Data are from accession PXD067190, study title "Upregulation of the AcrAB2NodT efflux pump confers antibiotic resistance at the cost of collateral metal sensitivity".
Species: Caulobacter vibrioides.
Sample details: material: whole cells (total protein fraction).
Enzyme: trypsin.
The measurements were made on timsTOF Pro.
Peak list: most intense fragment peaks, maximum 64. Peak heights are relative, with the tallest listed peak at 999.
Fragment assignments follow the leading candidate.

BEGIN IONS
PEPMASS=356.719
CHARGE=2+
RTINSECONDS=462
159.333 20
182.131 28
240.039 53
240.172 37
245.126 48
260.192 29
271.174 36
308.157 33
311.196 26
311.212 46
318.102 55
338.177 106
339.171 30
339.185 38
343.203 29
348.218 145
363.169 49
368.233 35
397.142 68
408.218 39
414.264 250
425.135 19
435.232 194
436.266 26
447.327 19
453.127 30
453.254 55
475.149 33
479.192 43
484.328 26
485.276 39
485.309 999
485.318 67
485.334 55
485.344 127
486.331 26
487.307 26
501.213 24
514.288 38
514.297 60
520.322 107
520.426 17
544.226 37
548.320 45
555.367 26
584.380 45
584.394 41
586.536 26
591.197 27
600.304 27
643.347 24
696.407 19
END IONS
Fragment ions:
y2 +IK	260.19
y4 +GP	414.26
y5 +A	485.31
y6 +V	584.38
b5	453.25
b4-H2O	338.18
b4-NH3	339.17
b5-H2O	435.23
b6-H2O	548.32
a3	271.17
Proposed peptide: QVAGPIK 85%
PTMs: none; Formula: C32H57N9O9; Cleavages seen: 4 of 6; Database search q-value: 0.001; Source protein: ATP synthase subunit alpha (atpA, Q9A2V7); Position in protein: 386-392; Protein's organism: Caulobacter vibrioides; Precursor neutral mass: 711.423 Da; Order taken from the database: G4-P5, I6-K7